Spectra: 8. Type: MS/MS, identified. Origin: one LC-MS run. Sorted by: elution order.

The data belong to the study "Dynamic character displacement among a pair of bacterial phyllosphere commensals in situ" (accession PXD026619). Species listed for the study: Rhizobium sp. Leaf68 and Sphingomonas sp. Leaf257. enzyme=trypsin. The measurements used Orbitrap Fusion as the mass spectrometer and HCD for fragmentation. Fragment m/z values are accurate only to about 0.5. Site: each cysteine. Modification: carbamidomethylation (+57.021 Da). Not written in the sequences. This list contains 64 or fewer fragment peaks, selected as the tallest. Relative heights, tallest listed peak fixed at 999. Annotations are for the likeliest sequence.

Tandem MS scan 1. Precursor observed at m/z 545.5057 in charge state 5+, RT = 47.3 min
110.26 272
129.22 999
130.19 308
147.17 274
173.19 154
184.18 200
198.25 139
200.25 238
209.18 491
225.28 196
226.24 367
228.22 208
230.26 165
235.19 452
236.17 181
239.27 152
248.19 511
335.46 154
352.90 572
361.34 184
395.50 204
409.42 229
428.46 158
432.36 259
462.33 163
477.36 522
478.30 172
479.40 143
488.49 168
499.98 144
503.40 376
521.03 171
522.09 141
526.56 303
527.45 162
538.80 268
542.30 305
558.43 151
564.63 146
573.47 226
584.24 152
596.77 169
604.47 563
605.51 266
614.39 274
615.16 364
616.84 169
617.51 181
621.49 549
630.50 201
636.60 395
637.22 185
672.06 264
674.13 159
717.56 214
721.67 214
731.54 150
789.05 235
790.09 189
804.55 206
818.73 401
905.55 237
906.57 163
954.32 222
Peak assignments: y1 147.17, y2 248.19, y3 361.34, y4 432.36, y5 503.40, y6 604.47, y7 717.56, y8 804.55, y9 905.55, y12++ 614.39, y13++ 672.06, y14++ 721.67, y16++ 818.73, y19++ 954.32, y19+++ 636.60, b4 477.36, b4++ 239.27, b6++ 352.90, b7++ 409.42, b9++ 488.49, y1-H2O 129.22, y2-H2O 230.26, b11++ or b5-NH3 573.47, p-H2O^5 542.30, Imm-H 110.26, b4 M+1 478.30, y6 M+1 605.51, y9 M+1 906.57
Best hit: NKPHLNIGTIGHVDHGKTSLTAAITK - 0.99

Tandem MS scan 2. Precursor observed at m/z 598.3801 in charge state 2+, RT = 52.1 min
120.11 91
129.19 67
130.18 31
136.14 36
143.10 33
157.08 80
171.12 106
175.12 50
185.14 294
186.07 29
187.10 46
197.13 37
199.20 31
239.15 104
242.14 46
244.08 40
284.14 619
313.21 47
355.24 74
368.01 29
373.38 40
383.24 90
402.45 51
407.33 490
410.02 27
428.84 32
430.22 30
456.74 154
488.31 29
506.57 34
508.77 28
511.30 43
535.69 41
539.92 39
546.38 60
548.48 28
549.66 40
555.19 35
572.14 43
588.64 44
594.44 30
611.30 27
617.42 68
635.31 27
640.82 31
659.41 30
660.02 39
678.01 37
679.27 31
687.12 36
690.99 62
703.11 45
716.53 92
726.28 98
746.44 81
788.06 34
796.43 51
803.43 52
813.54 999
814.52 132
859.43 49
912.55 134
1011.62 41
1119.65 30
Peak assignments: y1 175.12, y6 659.41, y7 716.53, y8 813.54, y8++ 407.33, y9 912.55, y9++ 456.74, y10 1011.62, b2 185.14, b3 284.14, b4 383.24, y8-NH3 796.43, a4 355.24, y8 M+1 814.52
Best hit: ALVVPGSGLVKR - 0.99

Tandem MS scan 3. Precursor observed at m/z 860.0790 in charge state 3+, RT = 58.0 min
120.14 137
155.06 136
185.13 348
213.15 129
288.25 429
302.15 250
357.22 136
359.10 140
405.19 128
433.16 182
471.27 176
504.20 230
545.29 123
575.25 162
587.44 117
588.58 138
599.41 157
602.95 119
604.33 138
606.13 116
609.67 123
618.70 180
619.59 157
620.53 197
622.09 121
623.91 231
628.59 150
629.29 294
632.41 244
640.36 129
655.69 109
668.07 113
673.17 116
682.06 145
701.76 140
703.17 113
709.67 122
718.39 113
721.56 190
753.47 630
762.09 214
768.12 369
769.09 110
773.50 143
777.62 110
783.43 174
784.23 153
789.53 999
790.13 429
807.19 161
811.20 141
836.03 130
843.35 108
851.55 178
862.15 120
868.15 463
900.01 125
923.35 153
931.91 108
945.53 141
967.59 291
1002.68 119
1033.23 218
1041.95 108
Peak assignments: y4 471.27, y5 599.41, y9 945.53, y15++ 753.47, y16++ 811.20, y18++ 868.15, y19++ 931.91, y20++ 967.59, y21++ 1033.23, y24+++ 789.53, b2 213.15, y3-NH3 357.22, a2 185.13, Imm-F 120.14
Best hit: VIPGFMAQGGDPTGTGM[Oxidation]SGSDKPNLK - 0.90

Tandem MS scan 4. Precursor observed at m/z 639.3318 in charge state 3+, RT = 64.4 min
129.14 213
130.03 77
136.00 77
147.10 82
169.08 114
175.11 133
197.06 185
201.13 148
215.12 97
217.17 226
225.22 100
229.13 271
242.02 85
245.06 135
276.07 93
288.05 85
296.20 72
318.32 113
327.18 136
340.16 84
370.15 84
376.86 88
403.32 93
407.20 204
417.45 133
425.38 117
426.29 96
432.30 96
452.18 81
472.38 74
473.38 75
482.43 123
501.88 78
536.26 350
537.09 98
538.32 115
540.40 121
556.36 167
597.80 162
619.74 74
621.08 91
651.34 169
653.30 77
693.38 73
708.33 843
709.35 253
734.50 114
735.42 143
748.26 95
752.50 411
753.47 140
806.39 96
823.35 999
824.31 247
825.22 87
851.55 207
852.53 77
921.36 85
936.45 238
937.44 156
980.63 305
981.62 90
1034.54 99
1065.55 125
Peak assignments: y1 175.11, y2 276.07, y3 407.20, y4 536.26, y5 651.34, y6 708.33, y7 823.35, y8 936.45, y9 1065.55, b5 556.36, b6 653.30, b6++ 327.18, b7 752.50, b7++ 376.86, b8 851.55, b9 980.63, b2-NH3 225.22, b7-H2O 734.50, b7-NH3 735.42, b8-H2O++ 417.45, b5-H2O or b10-H2O++ 538.32, y4 M+1 537.09, y6 M+1 709.35, b7 M+1 753.47, y7 M+1 824.31, b8 M+1 852.53, y8 M+1 937.44, b9 M+1 981.62
Best hit: IKVNTPVVEIDGDEMTR - 0.99

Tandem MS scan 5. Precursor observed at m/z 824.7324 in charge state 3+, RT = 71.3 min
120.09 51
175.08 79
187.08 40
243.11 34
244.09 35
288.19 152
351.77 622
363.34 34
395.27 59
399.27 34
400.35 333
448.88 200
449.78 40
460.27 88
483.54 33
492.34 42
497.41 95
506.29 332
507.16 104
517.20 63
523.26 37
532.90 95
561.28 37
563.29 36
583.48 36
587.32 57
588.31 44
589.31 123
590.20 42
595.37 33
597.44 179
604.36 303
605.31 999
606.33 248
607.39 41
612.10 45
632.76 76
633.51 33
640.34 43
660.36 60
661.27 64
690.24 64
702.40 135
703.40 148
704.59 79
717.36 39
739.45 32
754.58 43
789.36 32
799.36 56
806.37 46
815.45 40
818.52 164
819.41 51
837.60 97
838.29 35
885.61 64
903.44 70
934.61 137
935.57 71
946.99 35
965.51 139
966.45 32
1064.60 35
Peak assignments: y1 175.08, y2 288.19, y5 604.36, y6 703.40, y7 818.52, y8 965.51, y12++ 640.34, y16++ 837.60, y18++ 934.61, b2 244.09, b4 506.29, b5 605.31, b6 702.40, b6++ 351.77, b7 799.36, b7++ 400.35, b8++ 448.88, b9++ 497.41, b10 1064.60, b10++ 532.90, b11++ 597.44, b12++ 632.76, b13++ 661.27, b15++ 754.58, b17++ 885.61, a3 363.34, Imm-F 120.09, b4 M+1 507.16, b5 M+1 606.33, y6 M+1 704.59, y7 M+1 819.41, y8 M+1 966.45
Best hit: RSFDVPPPPAEAGGEFDVSNDIR - 0.99

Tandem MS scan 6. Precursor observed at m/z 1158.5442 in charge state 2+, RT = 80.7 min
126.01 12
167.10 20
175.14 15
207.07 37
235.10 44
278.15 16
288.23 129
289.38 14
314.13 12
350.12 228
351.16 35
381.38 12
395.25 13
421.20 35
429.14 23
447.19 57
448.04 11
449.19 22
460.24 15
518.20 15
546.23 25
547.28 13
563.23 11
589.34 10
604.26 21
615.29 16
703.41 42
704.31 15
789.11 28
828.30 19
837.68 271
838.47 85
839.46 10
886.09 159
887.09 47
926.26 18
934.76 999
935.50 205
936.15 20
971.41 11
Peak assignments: y1 175.14, y2 288.23, y5 604.26, y6 703.41, y15++ 789.11, y16++ 837.68, y17++ 886.09, y18++ 934.76, b2 235.10, b3 350.12, b4 449.19, b5 546.23, a2 207.07, a4 421.20, b3 M+1 351.16, y6 M+1 704.31
Best hit: SFDVPPPPAEAGGEFDVSNDIR - 0.90

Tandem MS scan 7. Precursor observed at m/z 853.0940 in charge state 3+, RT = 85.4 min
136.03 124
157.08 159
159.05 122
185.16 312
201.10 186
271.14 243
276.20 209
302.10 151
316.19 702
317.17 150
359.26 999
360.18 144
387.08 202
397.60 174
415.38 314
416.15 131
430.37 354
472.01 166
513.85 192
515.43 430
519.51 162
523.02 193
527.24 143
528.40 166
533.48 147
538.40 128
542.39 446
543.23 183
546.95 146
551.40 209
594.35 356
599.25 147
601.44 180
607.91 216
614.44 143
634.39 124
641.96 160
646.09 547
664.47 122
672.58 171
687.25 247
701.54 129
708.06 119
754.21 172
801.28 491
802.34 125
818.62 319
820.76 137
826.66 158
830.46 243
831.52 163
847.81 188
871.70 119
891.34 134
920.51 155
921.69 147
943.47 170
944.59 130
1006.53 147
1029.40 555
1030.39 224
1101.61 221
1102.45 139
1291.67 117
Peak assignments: y3 359.26, y4 430.37, y6 687.25, y7 801.28, y9 1029.40, y9++ 515.43, y12++ 672.58, b5 527.24, b6 614.44, b7 701.54, b8 830.46, b9 943.47, b10++ 523.02, b11 1101.61, b11++ 551.40, b12++ 607.91, b13++ 664.47, b14++ 708.06, y1-H2O 157.08, y5-NH3 or b11-H2O++ 542.39, y3 M+1 360.18, y7 M+1 802.34, b8 M+1 831.52, b9 M+1 944.59, y9 M+1 1030.39, b11 M+1 1102.45
Best hit: REAGLSSELTGILSNPMNQEAPSR - 0.99

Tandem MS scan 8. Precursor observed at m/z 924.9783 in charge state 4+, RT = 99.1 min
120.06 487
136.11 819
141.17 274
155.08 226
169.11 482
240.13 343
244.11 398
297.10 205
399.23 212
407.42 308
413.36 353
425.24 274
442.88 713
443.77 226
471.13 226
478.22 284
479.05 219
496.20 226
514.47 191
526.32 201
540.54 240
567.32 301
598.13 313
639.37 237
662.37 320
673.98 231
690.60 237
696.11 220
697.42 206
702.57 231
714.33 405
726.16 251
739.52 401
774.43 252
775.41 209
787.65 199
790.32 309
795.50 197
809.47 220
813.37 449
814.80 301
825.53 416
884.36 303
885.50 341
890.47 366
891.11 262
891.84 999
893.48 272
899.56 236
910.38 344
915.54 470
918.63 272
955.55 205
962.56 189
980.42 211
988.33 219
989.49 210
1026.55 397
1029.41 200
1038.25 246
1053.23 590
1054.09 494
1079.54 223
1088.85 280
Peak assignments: y7 662.37, y8 775.41, y20++ 1053.23, y20+++ 702.57, y21++ 1088.85, b2 244.11, b8 714.33, b9 813.37, b10 884.36, b11 955.55, b12 1026.55, y21-H2O++ 1079.54, y21+++ or b18++ 726.16, Imm-F 120.06
Best hit: WGVSAAAAVAAAPAAGGAAAPAAEEKTEFDVILTGDGGKK - 0.90